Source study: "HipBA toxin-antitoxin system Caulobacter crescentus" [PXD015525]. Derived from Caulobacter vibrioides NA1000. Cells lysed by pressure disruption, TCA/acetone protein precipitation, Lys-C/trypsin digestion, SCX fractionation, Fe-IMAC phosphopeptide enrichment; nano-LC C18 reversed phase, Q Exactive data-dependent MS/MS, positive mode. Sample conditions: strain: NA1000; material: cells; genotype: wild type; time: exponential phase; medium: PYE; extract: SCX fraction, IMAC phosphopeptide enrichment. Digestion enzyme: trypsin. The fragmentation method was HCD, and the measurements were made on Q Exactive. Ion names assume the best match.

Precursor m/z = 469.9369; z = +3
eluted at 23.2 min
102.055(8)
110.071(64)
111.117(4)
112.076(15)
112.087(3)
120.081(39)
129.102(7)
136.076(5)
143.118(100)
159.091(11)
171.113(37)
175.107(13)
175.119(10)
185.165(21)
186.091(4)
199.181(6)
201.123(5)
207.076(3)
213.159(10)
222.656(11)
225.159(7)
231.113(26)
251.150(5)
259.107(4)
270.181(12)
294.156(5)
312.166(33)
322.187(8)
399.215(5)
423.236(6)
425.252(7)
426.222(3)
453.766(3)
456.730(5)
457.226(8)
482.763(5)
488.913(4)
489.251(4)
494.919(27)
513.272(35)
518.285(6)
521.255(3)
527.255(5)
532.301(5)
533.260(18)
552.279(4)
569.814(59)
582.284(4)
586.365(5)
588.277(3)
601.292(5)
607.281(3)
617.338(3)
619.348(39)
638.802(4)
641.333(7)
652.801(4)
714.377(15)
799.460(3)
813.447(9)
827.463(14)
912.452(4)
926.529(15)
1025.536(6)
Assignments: none made
Rank 1: no peptide assigned
Precursor neutral mass: 1406.789 Da